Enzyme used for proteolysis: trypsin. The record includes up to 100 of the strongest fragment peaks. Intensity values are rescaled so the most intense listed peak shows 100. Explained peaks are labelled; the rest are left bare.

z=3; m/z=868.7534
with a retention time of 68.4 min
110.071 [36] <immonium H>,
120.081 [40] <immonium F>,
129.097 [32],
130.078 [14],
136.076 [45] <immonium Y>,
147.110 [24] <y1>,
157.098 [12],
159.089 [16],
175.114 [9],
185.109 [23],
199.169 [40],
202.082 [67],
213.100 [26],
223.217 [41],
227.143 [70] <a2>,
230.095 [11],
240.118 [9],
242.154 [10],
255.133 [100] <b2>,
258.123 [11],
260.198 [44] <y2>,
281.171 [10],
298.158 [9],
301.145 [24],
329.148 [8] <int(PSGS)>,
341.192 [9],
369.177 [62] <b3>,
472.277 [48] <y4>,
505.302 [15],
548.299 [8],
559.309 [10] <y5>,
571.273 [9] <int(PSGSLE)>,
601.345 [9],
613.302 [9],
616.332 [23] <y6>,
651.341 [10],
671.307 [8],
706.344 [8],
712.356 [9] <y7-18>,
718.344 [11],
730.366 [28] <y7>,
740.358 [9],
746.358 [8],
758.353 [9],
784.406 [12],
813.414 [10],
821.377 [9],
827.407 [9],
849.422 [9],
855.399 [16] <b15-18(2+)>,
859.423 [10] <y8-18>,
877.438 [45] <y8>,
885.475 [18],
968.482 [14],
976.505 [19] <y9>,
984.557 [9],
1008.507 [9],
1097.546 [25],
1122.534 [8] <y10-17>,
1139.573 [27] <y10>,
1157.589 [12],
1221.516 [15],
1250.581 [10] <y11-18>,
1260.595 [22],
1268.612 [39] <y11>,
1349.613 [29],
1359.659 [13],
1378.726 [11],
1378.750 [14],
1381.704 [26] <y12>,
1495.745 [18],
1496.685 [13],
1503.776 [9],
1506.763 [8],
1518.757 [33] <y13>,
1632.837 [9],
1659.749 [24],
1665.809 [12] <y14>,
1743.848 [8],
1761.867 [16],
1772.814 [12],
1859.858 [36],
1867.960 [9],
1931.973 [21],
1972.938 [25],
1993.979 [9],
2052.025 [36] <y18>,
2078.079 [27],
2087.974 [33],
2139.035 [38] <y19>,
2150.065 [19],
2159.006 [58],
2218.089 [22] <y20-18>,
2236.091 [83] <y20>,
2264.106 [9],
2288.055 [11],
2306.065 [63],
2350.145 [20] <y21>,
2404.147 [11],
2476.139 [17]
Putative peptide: [+26.0157]-LDNPSGSLEFHLEYVFNGSPDIK
Estimated confidence: strong, 90%
Mods: an acetaldehyde adduct on the N-terminus
Mass error: -6.1 ppm
Cleavages seen: 17 of 22
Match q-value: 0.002
Order not fixed by the main ion series: L1-D2, G6-E9, P20-D21